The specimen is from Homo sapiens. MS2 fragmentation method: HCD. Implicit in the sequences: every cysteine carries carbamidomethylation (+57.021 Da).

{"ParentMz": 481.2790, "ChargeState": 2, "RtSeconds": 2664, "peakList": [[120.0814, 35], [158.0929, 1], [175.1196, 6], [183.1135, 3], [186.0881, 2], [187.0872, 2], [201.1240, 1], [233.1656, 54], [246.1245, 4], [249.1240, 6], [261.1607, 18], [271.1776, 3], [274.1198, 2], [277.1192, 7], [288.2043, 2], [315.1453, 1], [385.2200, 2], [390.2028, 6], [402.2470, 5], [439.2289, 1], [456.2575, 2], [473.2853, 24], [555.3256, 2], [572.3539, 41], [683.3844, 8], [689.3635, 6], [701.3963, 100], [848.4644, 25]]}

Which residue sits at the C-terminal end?
Arginine (R).

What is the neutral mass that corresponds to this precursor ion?
960.543 Da. Working: subtract the proton mass 1.00728 from the m/z, then multiply by 2.

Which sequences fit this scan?
LFEVANLR (0.99)

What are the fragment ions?
120.08: immonium F
158.09: y1-NH3
175.12: y1
186.09: int(AN)
233.17: a2
249.12: int(FE-CO)
261.16: b2
271.18: y2-NH3
277.12: int(FE)
288.20: y2
385.22: y3-NH3
390.20: b3
402.25: y3
456.26: y4-NH3
473.29: y4
555.33: y5-NH3
572.35: y5
683.38: y6-H2O
701.40: y6
848.46: y7

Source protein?
Synaptic vesicle membrane protein VAT-1 homolog-like (VAT1L, Q9HCJ6), residues 172 to 179.

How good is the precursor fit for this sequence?
The expected m/z is 481.2769, making the error +4.3 ppm.

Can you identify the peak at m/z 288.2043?
m/z: 288.2043 | Ion: y2 | Description: the last 2 residues (LR), charge 1+

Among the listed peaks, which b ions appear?
b2 and b3.